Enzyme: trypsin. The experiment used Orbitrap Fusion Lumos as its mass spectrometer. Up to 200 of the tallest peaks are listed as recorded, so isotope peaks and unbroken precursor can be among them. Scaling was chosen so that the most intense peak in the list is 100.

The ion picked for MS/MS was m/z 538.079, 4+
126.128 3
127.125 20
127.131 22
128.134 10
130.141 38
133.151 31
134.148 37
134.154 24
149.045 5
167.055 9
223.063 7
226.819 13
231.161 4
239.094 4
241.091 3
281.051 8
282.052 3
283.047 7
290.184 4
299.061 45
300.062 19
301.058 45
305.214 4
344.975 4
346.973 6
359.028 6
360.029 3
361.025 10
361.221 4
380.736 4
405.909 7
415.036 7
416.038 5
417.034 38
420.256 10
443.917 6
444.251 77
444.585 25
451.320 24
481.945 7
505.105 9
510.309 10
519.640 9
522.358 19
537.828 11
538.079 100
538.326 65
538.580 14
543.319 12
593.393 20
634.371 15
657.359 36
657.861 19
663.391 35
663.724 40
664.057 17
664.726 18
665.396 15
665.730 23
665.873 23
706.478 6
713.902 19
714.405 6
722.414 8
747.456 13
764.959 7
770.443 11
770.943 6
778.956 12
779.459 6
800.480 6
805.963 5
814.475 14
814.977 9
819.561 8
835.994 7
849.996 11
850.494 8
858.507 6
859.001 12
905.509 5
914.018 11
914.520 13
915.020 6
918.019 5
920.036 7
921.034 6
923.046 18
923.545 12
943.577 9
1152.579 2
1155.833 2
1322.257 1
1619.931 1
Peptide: [+304.2071]-RVAEALRDDLLAAK[+304.2071], 0.99
Mods: a TMTpro tag on the N-terminus and a TMTpro tag on K14; Formula: C82[13C]14H167N23[15N]4O27; Monoisotopic mass: 2148.2876 Da
Fragment ions: precursor++++ (538.079), b9+++ (444.251), precursor++++ 13C (538.326), tag reporter (130.141), tag reporter (134.148), b9-NH3++ (657.359), tag reporter (133.151), b9+++ 13C (444.585), tag reporter (134.154), y1 (451.320), b9++ (665.873), tag reporter (127.131), tag reporter (127.125), y3 (593.393), b10-NH3++ (713.902), y2 (522.358), b9-NH3++ 13C (657.861), b12++ (814.475), precursor++++ 13C2 (538.580), b12+++ (543.319), b11++ (778.956), b13++ (849.996), b11-NH3++ (770.443), tag reporter (128.134), b11+++ (519.640), b12++ 13C (814.977), y5 (819.561), b13++ 13C (850.494), b10++ (722.414), y13-H2O++ (835.994), b8+++ (405.909), b10+++ (481.945), b11++ 13C (779.459), y4 (706.478), b10-NH3++ 13C (714.405), b11-NH3++ 13C (770.943), b12-NH3++ (805.963), b1++ (231.161), intact tag (305.214), b4++ (380.736), tag reporter (126.128)